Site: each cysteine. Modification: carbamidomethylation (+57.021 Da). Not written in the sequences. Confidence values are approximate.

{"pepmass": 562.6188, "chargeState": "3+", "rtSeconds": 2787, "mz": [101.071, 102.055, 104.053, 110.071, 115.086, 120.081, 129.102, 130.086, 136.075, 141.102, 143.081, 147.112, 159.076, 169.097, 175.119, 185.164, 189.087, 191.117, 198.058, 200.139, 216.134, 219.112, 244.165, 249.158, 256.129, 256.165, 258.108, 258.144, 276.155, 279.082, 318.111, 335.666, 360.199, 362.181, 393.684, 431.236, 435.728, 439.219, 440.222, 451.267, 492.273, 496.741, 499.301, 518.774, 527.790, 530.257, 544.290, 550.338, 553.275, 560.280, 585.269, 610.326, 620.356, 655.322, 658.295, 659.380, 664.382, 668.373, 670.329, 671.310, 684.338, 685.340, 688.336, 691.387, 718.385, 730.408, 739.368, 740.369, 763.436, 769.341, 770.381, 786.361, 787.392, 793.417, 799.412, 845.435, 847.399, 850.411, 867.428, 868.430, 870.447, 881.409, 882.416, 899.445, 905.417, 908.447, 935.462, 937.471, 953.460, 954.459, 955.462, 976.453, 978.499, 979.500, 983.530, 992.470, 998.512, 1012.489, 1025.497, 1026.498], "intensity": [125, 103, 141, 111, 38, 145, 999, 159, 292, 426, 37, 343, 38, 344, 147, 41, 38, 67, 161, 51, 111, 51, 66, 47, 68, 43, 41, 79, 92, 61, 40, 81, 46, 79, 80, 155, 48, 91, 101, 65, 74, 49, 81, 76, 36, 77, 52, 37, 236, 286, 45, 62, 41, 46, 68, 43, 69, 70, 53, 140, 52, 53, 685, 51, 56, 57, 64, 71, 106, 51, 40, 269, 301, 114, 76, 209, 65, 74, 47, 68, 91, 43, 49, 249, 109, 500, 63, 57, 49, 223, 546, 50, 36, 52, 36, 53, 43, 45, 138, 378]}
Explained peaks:
m/z 101.07: imm Q
m/z 102.06: imm E
m/z 175.12: y1
m/z 200.14: b2
m/z 256.13: b5-H2O++
m/z 335.67: y6-H2O++
m/z 360.20: y3
m/z 393.68: b7++
m/z 431.24: y4
m/z 560.28: y5
m/z 670.33: y6-H2O
m/z 671.31: y6-NH3
m/z 688.34: y6
m/z 769.34: b7-NH3
m/z 770.38: y7-NH3
m/z 786.36: b7
m/z 882.42: b8-NH3
m/z 899.45: b8
m/z 998.51: b9
Shortlist:
- AKEEAEQLVQEANAR, 99%
PTMs: none | Chemical formula: C69H116N22O27 | Calculated mass: 1684.8380 Da | Precursor error: -2.0 ppm | Explained intensity: 22% | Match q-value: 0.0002 | Residues the ladder does not order: A1-K2, E3-Q7, N13-A14

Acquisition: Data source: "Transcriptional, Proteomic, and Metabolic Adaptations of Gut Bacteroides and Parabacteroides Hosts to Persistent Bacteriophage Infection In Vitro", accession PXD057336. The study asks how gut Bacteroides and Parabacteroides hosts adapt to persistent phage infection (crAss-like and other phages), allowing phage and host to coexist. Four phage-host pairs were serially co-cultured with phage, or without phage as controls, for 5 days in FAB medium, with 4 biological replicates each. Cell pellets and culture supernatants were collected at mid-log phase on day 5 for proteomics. Protease for the digest: trypsin. Which instrument and fragmentation? Orbitrap Exploris 480 and HCD.